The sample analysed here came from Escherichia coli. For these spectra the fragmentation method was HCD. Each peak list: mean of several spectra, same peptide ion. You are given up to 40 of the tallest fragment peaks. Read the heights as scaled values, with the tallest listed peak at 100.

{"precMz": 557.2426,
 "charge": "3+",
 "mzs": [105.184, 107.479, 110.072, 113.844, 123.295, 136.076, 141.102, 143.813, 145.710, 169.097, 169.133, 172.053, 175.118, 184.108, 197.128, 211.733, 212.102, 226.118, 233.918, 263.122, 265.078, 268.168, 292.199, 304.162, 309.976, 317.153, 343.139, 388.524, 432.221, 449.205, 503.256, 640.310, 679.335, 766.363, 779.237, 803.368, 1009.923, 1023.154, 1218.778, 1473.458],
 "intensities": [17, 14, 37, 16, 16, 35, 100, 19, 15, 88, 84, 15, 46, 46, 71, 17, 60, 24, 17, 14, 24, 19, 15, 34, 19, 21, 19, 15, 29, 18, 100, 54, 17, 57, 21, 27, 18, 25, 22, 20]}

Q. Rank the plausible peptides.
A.
  VPAGM(ox)TM(ox)M(ox)YHAQER [almost certain, 99%]

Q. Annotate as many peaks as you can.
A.
- imm(H), 110.072
- imm(Y), 136.076
- internal PA-CO, 141.102
- internal PA, 169.097
- a2, 169.133
- y1, 175.118
- b2, 197.128
- internal PAG, 226.118
- b3, 268.168
- y2, 304.162
- y3, 432.221
- y4, 503.256
- y5, 640.310
- y6, 803.368

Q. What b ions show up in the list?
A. b2 and b3.

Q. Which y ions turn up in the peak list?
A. y1, y2, y3, y4, y5 and y6.